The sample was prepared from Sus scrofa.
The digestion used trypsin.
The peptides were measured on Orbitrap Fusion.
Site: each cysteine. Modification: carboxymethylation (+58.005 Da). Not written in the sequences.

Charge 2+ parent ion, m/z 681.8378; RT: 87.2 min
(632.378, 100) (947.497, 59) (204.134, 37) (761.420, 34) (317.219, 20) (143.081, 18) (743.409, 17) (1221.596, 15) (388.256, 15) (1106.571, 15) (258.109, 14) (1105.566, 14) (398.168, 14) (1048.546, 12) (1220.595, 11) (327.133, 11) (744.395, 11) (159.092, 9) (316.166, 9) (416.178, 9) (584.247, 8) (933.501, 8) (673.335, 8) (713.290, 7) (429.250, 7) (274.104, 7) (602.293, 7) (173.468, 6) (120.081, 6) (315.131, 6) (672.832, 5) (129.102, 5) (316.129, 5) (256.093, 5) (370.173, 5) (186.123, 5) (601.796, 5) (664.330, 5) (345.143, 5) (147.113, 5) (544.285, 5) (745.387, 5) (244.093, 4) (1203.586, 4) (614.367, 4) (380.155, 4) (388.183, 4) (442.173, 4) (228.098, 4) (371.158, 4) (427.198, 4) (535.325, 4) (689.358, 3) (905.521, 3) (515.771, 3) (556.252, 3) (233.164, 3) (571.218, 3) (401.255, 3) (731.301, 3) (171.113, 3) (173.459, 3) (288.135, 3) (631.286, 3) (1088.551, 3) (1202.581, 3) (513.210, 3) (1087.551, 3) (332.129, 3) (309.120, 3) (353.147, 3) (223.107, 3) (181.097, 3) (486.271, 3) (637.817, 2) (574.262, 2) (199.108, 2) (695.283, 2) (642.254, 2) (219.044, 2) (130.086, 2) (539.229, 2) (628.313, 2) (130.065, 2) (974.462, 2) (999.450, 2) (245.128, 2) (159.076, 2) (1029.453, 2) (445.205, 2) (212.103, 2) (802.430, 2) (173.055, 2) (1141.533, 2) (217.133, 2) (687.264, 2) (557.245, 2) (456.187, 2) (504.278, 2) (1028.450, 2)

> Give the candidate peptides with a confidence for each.
  AADGTWEPFALGK 99%

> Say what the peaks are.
[(632.378, "y6"), (947.497, "y8"), (204.134, "y2"), (761.420, "y7"), (317.219, "y3"), (143.081, "b2"), (743.409, "y7-18"), (1221.596, "y11 iso1"), (388.256, "y4"), (1106.571, "y10 iso1"), (258.109, "b3"), (1105.566, "y10"), (398.168, "b5-18"), (1048.546, "y9"), (1220.595, "y11"), (744.395, "y7-17"), (159.092, "immonium W"), (316.166, "internal PFA"), (416.178, "b5"), (584.247, "b6-18"), (673.335, "precursor-18^2 iso1"), (713.290, "b7-18"), (429.250, "internal PFAL"), (274.104, "internal DGT"), (602.293, "y11-17^2"), (120.081, "immonium F"), (315.131, "b4"), (672.832, "precursor-18^2"), (129.102, "y1-18"), (316.129, "internal WE"), (256.093, "internal DGT-18"), (186.123, "y2-18"), (601.796, "y11-18^2"), (345.143, "internal ADGT"), (147.113, "y1"), (544.285, "y10-18^2"), (244.093, "internal ADG"), (1203.586, "y11-18 iso1"), (388.183, "a5"), (535.325, "y5"), (515.771, "y9-18^2"), (731.301, "b7"), (171.113, "internal LG"), (288.135, "internal TW"), (1088.551, "y10-17"), (1202.581, "y11-18"), (1087.551, "y10-18"), (486.271, "internal PFALG"), (130.086, "y1-17"), (245.128, "internal PF"), (159.076, "internal GT"), (1029.453, "b10-18 iso1"), (445.205, "internal EPFA"), (173.055, "internal DG"), (1141.533, "b11-18"), (217.133, "internal PF-28"), (1028.450, "b10-18")]

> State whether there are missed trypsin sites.
No site was missed.

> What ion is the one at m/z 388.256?
m/z 388.256 corresponds to y4, i.e. the last 4 residues (ALGK), charge 1+.